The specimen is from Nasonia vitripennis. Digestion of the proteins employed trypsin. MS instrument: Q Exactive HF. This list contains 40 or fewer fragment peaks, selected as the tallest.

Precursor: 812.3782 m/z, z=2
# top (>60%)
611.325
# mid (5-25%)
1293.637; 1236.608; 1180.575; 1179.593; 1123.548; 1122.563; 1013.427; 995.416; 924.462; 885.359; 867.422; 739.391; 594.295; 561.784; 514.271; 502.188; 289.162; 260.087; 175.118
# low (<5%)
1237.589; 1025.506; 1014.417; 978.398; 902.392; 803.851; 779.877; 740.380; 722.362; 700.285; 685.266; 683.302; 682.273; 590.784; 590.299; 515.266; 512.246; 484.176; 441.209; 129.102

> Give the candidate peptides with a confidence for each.
SGDAGGGPTGQQPPQNR (prob. 99%)

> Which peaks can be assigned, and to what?
y1	175.118
b3	260.087
y2	289.162
b7-H2O	484.176
b7	502.188
int PTGQQ	512.246
y4	514.271
y10^2	561.784
y11^2	590.299
y5-NH3	594.295
y5	611.325
b9-H2O	682.273
b9	700.285
y6-NH3	722.362
y6	739.391
prec-NH3^2	803.851
b11	885.359
y8	924.462
b12-H2O	995.416
b12	1013.427
y9	1025.506
y10	1122.563
y11	1179.593
y12	1236.608
y13	1293.637

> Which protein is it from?
BAT2 N-terminal domain-containing protein (A0A7M7IQ60), residues 167 to 183; the same sequence is also encoded elsewhere (other genes: 2).